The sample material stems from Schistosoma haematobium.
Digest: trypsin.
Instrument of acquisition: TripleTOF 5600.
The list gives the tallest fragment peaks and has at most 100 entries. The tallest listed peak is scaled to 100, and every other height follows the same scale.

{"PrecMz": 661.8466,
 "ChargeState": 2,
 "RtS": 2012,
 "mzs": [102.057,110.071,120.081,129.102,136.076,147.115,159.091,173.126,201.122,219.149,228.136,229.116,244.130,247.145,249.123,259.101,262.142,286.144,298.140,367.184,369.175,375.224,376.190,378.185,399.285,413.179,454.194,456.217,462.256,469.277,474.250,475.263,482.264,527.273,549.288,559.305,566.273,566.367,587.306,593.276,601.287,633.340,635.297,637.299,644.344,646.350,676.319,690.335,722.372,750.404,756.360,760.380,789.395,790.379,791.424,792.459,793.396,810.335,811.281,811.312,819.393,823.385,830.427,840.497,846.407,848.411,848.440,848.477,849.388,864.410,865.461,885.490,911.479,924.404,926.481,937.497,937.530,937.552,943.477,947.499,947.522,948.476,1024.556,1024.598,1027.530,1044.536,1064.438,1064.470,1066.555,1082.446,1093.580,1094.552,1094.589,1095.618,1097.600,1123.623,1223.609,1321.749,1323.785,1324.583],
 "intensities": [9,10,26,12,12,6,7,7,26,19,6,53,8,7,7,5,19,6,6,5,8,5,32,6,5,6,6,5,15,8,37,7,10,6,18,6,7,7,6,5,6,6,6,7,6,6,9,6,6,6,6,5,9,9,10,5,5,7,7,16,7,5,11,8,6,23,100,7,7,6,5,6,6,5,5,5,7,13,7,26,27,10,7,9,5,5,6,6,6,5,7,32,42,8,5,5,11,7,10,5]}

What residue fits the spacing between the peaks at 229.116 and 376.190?
The two peaks differ by 147.074; this matches phenylalanine (F), residue mass 147.068.

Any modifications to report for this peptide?
No, nothing to report.

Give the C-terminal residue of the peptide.
Lysine [K].

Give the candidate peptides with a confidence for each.
VEFVGELSSIDK (confidence 99%)

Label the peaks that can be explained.
848.440  y8
229.116  b2
1094.589  y10
474.250  y9^2
376.190  b3
120.081  imm(F)
201.122  a2
947.499  y9
262.142  y2
219.149  internal FV-CO
549.288  y5
462.256  y4
129.102  y1-H2O
830.427  y8-H2O
1223.609  y11
791.424  y7
948.476  b9
244.130  y2-H2O
475.263  b4
247.145  internal FV
147.115  y1
286.144  internal VGE
375.224  y3

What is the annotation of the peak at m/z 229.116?
The peak at m/z 229.116 is the ion b2, which here means the first 2 residues (VE), charge 1+.

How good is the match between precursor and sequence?
theoretical_mz=661.8456; error=+1.6 ppm.